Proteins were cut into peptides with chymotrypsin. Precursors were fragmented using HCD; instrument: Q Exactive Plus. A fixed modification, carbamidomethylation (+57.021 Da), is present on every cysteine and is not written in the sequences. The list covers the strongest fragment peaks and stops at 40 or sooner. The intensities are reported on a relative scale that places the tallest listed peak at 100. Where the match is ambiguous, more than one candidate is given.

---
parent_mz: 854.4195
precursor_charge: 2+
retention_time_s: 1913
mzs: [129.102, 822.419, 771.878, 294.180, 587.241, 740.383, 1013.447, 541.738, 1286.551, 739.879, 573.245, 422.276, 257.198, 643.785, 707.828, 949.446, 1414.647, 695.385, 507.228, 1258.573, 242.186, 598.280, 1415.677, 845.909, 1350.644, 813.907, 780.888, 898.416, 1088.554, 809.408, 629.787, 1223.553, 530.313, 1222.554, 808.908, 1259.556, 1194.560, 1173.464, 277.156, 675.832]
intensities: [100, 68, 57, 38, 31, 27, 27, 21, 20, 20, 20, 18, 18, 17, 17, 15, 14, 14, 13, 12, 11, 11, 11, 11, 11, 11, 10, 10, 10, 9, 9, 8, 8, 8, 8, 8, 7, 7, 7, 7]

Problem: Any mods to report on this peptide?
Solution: Yes. Modification(s): oxidation on M1.

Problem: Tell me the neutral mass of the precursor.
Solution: 1706.824 Da, found by subtracting 1.00728 from the m/z and multiplying the difference by 2.

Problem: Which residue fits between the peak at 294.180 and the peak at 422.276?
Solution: That is a gap of 128.096, so it matches lysine (K) (residue mass 128.095).

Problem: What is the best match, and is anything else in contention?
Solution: M(+15.99)HRQETVDCLKKF
ID confidence: 98%
Could also be: -

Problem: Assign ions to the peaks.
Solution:
LK internal	242.19
KK internal	257.20
y2-NH3	277.16
y2	294.18
y3	422.28
b8^2	507.23
CLKK internal	530.31
b9^2	587.24
b10^2	643.79
y5	695.39
b11^2	707.83
b12^2	771.88
y12^2	780.89
precursor-CH4SO^2	822.42
precursor-NH3^2	845.91
b7	898.42
b8-CH4SO	949.45
b8	1013.45
b9	1173.46
b10-CH4SO	1222.55
b10-CH4SO M+1	1223.55
b10	1286.55
b11	1414.65

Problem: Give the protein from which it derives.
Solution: Calcium/calmodulin-dependent protein kinase type II subunit delta (CAMK2D, Q13557), residues 282 to 294; the same sequence is also encoded elsewhere (other genes: 1).

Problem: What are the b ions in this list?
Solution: b7, b8, b9, b10, b11 and b12.

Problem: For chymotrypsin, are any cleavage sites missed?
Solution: Count: 1. Location: after L10.